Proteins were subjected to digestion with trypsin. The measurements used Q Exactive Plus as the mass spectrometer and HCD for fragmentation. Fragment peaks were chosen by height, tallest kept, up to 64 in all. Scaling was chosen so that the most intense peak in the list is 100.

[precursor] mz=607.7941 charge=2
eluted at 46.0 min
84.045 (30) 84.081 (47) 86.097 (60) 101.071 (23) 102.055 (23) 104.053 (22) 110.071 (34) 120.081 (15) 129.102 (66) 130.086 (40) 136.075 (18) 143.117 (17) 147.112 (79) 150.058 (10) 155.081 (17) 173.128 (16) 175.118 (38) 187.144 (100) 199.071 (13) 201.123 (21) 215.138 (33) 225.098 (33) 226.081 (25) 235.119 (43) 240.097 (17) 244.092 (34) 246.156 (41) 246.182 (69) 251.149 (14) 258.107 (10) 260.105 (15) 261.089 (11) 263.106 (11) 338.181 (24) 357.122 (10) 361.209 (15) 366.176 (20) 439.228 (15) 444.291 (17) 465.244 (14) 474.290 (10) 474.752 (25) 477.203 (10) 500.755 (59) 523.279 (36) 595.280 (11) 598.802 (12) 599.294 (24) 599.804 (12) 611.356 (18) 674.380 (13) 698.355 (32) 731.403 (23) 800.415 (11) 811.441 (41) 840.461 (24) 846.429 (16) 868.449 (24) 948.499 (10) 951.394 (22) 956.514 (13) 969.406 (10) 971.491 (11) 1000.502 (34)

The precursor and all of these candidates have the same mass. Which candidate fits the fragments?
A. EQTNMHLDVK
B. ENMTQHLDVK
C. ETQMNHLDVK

(B)
Number of matched b and y ions: 7 for A, 9 for B and 6 for C.

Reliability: 0.99
Fragment annotation: 84.045 = E-H2O immonium; 84.081 = K-NH3 immonium; 86.097 = L/I immonium; 101.071 = Q immonium; 102.055 = a1; 104.053 = M immonium; 110.071 = H immonium; 129.102 = y1-H2O; 130.086 = y1-NH3; 147.112 = y1; 226.081 = b2-H2O; 244.092 = b2; 246.182 = y2; 357.122 = b3-H2O; 361.209 = y3; 366.176 = internal HLD; 465.244 = internal HLDV; 474.290 = y4; 611.356 = y5; 840.461 = y7; 951.394 = b8-H2O; 969.406 = b8; 971.491 = y8